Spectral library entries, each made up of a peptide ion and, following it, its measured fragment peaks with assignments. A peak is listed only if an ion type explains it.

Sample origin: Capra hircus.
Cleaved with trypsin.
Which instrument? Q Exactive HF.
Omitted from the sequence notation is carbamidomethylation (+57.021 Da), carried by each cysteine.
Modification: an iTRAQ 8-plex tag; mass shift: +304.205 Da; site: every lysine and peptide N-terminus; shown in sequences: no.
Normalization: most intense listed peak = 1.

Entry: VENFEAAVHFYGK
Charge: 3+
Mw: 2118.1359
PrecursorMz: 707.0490
peak_mz: [102.055,110.071,136.076,244.093,257.140,285.134,305.209,404.278,451.316,508.337,533.319,647.362,671.399,766.437,794.430,818.469,923.470,955.521,994.513,1065.547,1164.619]
y: [0.11,1.00,0.07,0.04,0.11,0.09,0.10,0.21,0.08,0.10,0.11,0.17,0.19,0.04,0.12,0.15,0.15,0.06,0.20,0.24,0.08]
annotation: ["E immonium","H immonium","Y immonium","EN internal","HF-CO internal","HF internal","cleaved tag","b1","y1","y2","b2","b3","y3","a4","b4","y4","b5","y5","b6","b7","b8"]
Certainty: 0.99

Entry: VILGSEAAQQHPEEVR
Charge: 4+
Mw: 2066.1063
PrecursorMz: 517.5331
peak_mz: [101.071,102.055,110.071,127.050,143.081,145.061,171.113,175.119,189.087,199.072,200.102,201.087,217.082,227.104,235.120,256.093,257.125,271.140,274.103,274.188,288.120,345.140,356.145,376.282,383.696,404.277,455.214,489.367,503.239,532.272,547.274,582.790,612.299,629.326,687.470,749.356,766.384,876.431,877.415,894.445,1022.501,1093.534,1164.573]
y: [0.08,0.11,0.19,0.06,0.03,0.05,0.03,0.12,0.05,0.03,0.07,0.03,0.07,0.03,0.03,0.11,0.03,0.03,0.05,0.21,0.05,0.04,0.06,0.10,0.03,1.00,0.03,0.04,0.06,0.04,0.04,0.04,0.06,0.57,0.02,0.03,0.24,0.03,0.05,0.11,0.08,0.08,0.04]
annotation: ["Q immonium","E immonium","H immonium","GS-H2O internal","AA internal","GS internal","LG internal","y1","SE-CO internal","SE-H2O internal","AQ internal","EA internal","SE internal","PE internal","HP internal","GSE-H2O internal","QQ internal","AAQ internal","GSE internal","y2","SEA internal","GSEA internal","PEE internal","a1","y6^2+","b1","PEEV internal","a2","y8-NH3^2+","y4","y9^2+","y10^2+","y5-NH3","y5","b4","y6-NH3","y6","y7-H2O","y7-NH3","y7","y8","y9","y10"]
Certainty: 0.99

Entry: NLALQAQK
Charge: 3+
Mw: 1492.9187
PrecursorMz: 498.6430
peak_mz: [101.071,172.109,200.103,242.150,391.256,419.251,451.314,504.341,532.336,561.362,562.347,575.379,579.377,603.373,650.410,688.462,716.456,761.445,844.517]
y: [0.34,0.03,0.05,0.10,0.03,1.00,0.36,0.26,0.86,0.05,0.19,0.11,0.08,0.92,0.17,0.04,0.16,0.06,0.04]
annotation: ["Q immonium","QA-CO internal","QA internal","LQ internal","a1","b1","y1","a2","b2","y2-H2O","y2-NH3","a3","y2","b3","y3","a4","b4","y4-NH3","b5"]
Certainty: 0.99

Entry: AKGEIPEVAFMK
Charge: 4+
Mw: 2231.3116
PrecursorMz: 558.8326
peak_mz: [104.053,199.107,227.103,291.681,305.208,326.170,376.245,397.207,404.776,433.285,451.314,497.806,554.348,582.353,602.872,667.395,716.930,729.423,752.444,800.452,994.610,1107.693]
y: [0.17,0.11,0.29,0.03,0.10,0.11,0.09,0.03,0.10,0.07,0.60,1.00,0.81,0.30,0.06,0.68,0.13,0.14,0.05,0.05,0.11,0.09]
annotation: ["M immonium","PE-CO internal","PE internal","y2^2+","cleaved tag","PEV internal","b1","GEIP internal","b2^2+","b3^2+","y1","b4^2+","b5^2+","y2","b6^2+","b7^2+","b8^2+","y3","b9^2+","y4","b4","b5"]
Certainty: 0.99

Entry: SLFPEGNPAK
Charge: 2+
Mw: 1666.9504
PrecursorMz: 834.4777
peak_mz: [305.211,392.238,398.166,451.314,477.325,487.316,505.323,619.404,624.396,652.394,790.459,825.466,935.511,999.533,1016.561,1049.553]
y: [0.42,1.00,0.21,0.72,0.33,0.38,0.90,0.85,0.76,0.75,0.20,0.17,0.23,0.22,0.58,0.37]
annotation: ["cleaved tag","b1","PEGN internal","y1","a2","b2-H2O","b2","y3","a3","b3","y5","prec-H2O^2+","b6","y7-NH3","y7","b7"]
Certainty: 0.99